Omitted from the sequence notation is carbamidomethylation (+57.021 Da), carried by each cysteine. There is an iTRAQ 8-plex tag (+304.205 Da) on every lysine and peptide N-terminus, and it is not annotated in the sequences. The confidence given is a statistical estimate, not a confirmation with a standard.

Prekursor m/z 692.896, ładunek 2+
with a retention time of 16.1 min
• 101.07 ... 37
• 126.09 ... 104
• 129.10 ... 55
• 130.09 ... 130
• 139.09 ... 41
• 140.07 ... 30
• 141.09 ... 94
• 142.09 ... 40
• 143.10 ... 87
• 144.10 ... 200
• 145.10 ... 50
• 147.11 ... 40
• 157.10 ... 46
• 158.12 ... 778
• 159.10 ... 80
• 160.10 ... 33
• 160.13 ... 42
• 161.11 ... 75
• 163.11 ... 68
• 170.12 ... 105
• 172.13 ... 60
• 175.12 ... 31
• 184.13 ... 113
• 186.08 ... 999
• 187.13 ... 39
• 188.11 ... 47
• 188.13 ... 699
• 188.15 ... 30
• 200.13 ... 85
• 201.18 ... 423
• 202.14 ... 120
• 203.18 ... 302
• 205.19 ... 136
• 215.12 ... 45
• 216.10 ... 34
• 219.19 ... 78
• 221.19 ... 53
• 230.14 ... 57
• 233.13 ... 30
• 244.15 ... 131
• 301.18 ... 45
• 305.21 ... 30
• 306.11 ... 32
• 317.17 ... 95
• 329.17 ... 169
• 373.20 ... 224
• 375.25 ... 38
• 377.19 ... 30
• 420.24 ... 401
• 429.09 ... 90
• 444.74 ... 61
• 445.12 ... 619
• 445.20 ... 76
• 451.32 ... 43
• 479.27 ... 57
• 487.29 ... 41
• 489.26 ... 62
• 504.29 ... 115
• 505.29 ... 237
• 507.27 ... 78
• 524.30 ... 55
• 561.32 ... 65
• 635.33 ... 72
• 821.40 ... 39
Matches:
* DSQADLK (0.90)
PTMs: only the fixed ones
Formula: C45[13C]14H101N15[15N]2O20
Calculated mass: 1383.7819 Da
Bonds covered: 5 of 6
Neutral mass: 1383.777 Da
Matched peaks:
• 101.07 ... 37 = imm Q
• 126.09 ... 104 = unknown
• 129.10 ... 55 = unknown
• 130.09 ... 130 = unknown
• 139.09 ... 41 = unknown
• 140.07 ... 30 = unknown
• 141.09 ... 94 = unknown
• 142.09 ... 40 = unknown
• 143.10 ... 87 = unknown
• 144.10 ... 200 = unknown
• 145.10 ... 50 = unknown
• 147.11 ... 40 = unknown
• 157.10 ... 46 = unknown
• 158.12 ... 778 = unknown
• 159.10 ... 80 = unknown
• 160.10 ... 33 = unknown
• 160.13 ... 42 = unknown
• 161.11 ... 75 = unknown
• 163.11 ... 68 = unknown
• 170.12 ... 105 = unknown
• 172.13 ... 60 = unknown
• 175.12 ... 31 = unknown
• 184.13 ... 113 = unknown
• 186.08 ... 999 = unknown
• 187.13 ... 39 = unknown
• 188.11 ... 47 = unknown
• 188.13 ... 699 = unknown
• 188.15 ... 30 = unknown
• 200.13 ... 85 = unknown
• 201.18 ... 423 = unknown
• 202.14 ... 120 = unknown
• 203.18 ... 302 = unknown
• 205.19 ... 136 = unknown
• 215.12 ... 45 = unknown
• 216.10 ... 34 = unknown
• 219.19 ... 78 = unknown
• 221.19 ... 53 = unknown
• 230.14 ... 57 = unknown
• 233.13 ... 30 = unknown
• 244.15 ... 131 = unknown
• 301.18 ... 45 = unknown
• 305.21 ... 30 = cleaved tag
• 306.11 ... 32 = unknown
• 317.17 ... 95 = unknown
• 329.17 ... 169 = unknown
• 373.20 ... 224 = unknown
• 375.25 ... 38 = unknown
• 377.19 ... 30 = unknown
• 420.24 ... 401 = b1
• 429.09 ... 90 = unknown
• 444.74 ... 61 = unknown
• 445.12 ... 619 = unknown
• 445.20 ... 76 = unknown
• 451.32 ... 43 = y1
• 479.27 ... 57 = a2
• 487.29 ... 41 = unknown
• 489.26 ... 62 = b2-H2O
• 504.29 ... 115 = unknown
• 505.29 ... 237 = unknown
• 507.27 ... 78 = b2
• 524.30 ... 55 = unknown
• 561.32 ... 65 = unknown
• 635.33 ... 72 = b3
• 821.40 ... 39 = b5

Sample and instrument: Species of origin: Rattus rattus. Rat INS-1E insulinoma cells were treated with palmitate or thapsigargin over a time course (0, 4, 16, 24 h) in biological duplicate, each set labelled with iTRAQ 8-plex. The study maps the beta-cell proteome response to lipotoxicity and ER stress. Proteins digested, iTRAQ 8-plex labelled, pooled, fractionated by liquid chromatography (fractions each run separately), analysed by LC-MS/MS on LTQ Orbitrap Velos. Sample details: material: INS-1E insulinoma cells; strain: INS-1E. The peptides result from digestion with trypsin. MS2 spectra: HCD, acquired on LTQ Orbitrap Velos.